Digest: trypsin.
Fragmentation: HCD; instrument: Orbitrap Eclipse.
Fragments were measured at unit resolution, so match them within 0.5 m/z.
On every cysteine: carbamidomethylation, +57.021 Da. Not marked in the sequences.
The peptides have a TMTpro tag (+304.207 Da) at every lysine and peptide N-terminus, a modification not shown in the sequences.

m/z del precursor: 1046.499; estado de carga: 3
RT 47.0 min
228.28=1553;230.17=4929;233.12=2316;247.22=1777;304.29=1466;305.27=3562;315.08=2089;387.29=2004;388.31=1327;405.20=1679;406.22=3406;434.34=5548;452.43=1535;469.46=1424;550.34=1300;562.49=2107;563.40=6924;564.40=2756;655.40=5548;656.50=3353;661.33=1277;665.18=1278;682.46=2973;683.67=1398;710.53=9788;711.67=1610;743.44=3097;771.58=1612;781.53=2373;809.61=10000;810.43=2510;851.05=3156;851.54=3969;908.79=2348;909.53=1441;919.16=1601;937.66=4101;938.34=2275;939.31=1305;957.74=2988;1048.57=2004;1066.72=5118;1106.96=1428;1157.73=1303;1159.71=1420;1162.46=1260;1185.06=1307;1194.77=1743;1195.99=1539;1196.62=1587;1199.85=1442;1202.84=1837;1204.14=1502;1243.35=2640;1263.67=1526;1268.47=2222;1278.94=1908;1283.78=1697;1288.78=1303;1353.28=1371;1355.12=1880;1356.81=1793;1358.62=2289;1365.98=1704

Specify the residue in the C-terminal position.
S, that is, serine.

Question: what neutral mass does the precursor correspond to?
3136.475 Da, which is the difference m/z − 1.00728 multiplied by 3.

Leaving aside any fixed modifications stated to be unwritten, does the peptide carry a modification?
No modifications to list.

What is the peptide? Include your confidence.
EEFVQEGAQDAYTYKDRDDYS
Conf.: very strong

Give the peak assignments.
655.40 y5, 1202.84 y7, 851.05 y11^2+, 908.79 y12^2+, 434.34 b1, 563.40 b2, 710.53 b3, 809.61 b4, 937.66 b5, 1066.72 b6, 1194.77 b8, 1185.06 b15^2+, 1048.57 b6-H2O, 682.46 a3, 564.40 b2 iso1, 711.67 b3 iso1, 810.43 b4 iso1

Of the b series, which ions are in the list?
b1, b2, b3, b4, b5, b6, b8 and b15.

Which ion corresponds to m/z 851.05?
Peak at m/z 851.05, assigned y11^2+: the last 11 residues (AYTYKDRDDYS), charge 2+.